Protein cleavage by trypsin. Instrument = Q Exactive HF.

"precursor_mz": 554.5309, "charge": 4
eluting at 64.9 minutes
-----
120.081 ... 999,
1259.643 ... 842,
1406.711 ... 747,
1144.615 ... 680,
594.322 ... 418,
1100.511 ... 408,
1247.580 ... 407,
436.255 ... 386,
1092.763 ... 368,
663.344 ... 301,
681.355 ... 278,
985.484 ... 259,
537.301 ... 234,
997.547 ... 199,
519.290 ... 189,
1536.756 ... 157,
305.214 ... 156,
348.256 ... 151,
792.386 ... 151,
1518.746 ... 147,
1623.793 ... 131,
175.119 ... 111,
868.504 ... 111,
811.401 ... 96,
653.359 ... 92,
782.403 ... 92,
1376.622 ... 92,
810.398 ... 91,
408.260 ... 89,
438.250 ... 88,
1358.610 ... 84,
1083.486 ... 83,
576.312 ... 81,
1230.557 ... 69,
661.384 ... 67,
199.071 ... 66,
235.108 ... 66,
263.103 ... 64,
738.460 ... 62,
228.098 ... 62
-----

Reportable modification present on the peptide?
Yes, this peptide has a TMTpro tag on the N-terminus and a TMTpro tag on K12.

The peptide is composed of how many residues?
Residues: 13.

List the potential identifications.
(tmtpro)-MTGSEFDFEEMK(tmtpro)R (very strong)

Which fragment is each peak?
175.12 y1, 738.46 y3, 811.40 y10++, 436.26 b1, 537.30 b2, 594.32 b3, 681.36 b4, 810.40 b5, 519.29 b2-H2O, 576.31 b3-H2O, 663.34 b4-H2O, 792.39 b5-H2O, 408.26 a1, 653.36 a4, 782.40 a5, 120.08 immonium F, 305.21 intact tag

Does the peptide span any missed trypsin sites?
1 left uncut: after K12.

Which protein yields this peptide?
Rab GDP dissociation inhibitor beta (Gdi2, P50399), residues 424 to 436.